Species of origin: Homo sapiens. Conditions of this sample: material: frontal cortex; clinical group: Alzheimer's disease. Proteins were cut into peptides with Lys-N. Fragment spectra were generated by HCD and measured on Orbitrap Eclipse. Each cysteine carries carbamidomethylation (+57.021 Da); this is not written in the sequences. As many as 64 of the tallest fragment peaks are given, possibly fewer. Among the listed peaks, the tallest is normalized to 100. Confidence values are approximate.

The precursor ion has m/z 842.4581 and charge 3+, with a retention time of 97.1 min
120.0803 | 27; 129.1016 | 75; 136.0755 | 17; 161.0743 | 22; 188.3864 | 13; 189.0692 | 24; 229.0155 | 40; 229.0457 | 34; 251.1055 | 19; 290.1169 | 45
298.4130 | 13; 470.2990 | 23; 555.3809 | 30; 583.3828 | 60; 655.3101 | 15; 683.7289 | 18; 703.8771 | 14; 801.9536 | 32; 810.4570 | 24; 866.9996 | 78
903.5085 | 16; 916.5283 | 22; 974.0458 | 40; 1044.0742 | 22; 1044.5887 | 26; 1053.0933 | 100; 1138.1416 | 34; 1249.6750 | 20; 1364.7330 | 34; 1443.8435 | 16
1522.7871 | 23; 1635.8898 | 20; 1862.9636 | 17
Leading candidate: KIDIIPNPQERTLTLVDTGIGMT
Chance of being right: 90%
Other candidates: none
Modified residues: none | Matched intensity: 56% | From protein: Heat shock protein HSP 90-beta (HSP90AB1, P08238) | Residues: 72-94 | Observed mass: 2524.352 Da
Assigned peaks:
  161.0743 int GM-28
  189.0692 int GM
  251.1055 y2
  290.1169 y3-18
  470.2990 b4
  583.3828 b5
  801.9536 b14-17^2+
  810.4570 b14^2+
  866.9996 b15^2+
  916.5283 b16^2+
  974.0458 b17^2+
  1044.0742 b19-18^2+
  1044.5887 b19-17^2+
  1053.0933 b19^2+
  1138.1416 b21^2+